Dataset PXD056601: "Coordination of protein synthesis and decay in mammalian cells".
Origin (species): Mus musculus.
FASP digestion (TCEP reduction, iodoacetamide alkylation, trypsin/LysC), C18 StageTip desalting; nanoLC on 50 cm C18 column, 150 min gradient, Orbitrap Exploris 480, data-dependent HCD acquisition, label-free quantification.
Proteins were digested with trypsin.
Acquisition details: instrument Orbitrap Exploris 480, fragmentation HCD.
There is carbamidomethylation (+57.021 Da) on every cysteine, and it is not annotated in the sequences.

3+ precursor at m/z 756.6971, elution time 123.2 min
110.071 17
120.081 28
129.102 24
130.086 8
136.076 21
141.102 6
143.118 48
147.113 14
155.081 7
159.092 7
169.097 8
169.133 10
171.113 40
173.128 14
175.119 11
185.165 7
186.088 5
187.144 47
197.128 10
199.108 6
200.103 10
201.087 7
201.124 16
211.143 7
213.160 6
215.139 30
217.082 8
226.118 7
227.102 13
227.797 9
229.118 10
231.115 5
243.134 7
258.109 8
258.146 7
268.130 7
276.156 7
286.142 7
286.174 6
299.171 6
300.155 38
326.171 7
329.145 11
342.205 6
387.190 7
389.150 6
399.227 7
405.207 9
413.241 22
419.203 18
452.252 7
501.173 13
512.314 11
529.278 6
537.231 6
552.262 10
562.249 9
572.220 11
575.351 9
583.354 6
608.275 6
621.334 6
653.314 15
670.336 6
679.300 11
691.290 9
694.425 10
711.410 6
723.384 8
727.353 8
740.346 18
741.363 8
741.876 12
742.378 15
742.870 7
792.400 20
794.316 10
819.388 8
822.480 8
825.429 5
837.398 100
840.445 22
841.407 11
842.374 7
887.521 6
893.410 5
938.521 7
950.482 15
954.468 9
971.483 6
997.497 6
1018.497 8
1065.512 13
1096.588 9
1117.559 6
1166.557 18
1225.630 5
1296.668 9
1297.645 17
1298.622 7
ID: AVEIVAQEMMTDLPSTFEEK (confident)
PTMs: none
Monoisotopic mass: 2267.0701 Da
Backbone bonds with an ion: 15 of 19
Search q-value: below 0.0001
Organism: Mus musculus
Neutral mass: 2267.069 Da
Annotation: 120.081 (imm F), 129.102 (y1-18), 130.086 (y1-17), 143.118 (a2), 147.113 (y1), 171.113 (b2), 185.165 (internal-IV-28), 200.103 (internal-AQ), 201.124 (internal-VE-28), 211.143 (internal-LP), 213.160 (internal-IV), 215.139 (internal-EI-28), 217.082 (internal-TD), 229.118 (internal-VE), 243.134 (internal-EI), 258.109 (internal-QE), 258.146 (y2-18), 268.130 (internal-PST-18), 276.156 (y2), 286.142 (internal-PST), 299.171 (internal-VAQ), 300.155 (b3), 326.171 (internal-DLP), 329.145 (internal-AQE), 342.205 (internal-VEI), 387.190 (y3-18), 389.150 (internal-QEM), 399.227 (internal-LPST), 413.241 (b4), 419.203 (y7^2+), 552.262 (y4), 562.249 (internal-PSTFE), 653.314 (y5), 691.290 (internal-PSTFEE), 711.410 (b7), 740.346 (y6), 819.388 (y7-18), 837.398 (y7), 840.445 (b8), 950.482 (y8), 954.468 (b9-17), 971.483 (b9), 1065.512 (y9), 1166.557 (y10)